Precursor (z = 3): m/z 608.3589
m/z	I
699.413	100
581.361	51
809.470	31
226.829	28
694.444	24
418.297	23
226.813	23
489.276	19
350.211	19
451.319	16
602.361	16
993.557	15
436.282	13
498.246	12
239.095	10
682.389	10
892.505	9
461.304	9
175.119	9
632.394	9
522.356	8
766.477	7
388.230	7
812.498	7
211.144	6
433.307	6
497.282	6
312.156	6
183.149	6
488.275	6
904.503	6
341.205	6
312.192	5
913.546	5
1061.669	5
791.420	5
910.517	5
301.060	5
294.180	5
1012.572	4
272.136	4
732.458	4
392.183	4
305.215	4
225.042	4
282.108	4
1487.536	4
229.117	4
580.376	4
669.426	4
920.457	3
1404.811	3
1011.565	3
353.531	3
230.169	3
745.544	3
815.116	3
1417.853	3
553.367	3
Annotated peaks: y1 = 175.12 | y3 = 388.23 | y4 = 489.28 | y5 = 602.36 | y6 = 699.41 | y6++ = 350.21 | y7 = 812.50 | y8 = 913.55 | b1 = 418.30 | b2 = 581.36 | b3 = 694.44 | b4 = 809.47 | b5 = 910.52 | b6 = 1011.57 | y2-NH3 = 272.14 | y6-NH3 = 682.39 | y6-H2O++ = 341.21 | b5-H2O = 892.51 | b6-H2O = 993.56 | a2 = 553.37 | internal LP-CO = 183.15 | internal LP = 211.14 | internal LD = 229.12 | internal TLP-H2O = 294.18 | internal TLP = 312.19 | internal YLD = 392.18 | cleaved tag = 305.22
Peptide: (+304.21)-LYLDTTLPLTVNR - 0.99
Precursor error: +1.3 ppm | Precursor neutral mass: 1822.055 Da | Order taken from the database: V11-N12

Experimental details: Proteolysis: trypsin. The instrument was Orbitrap Fusion Lumos.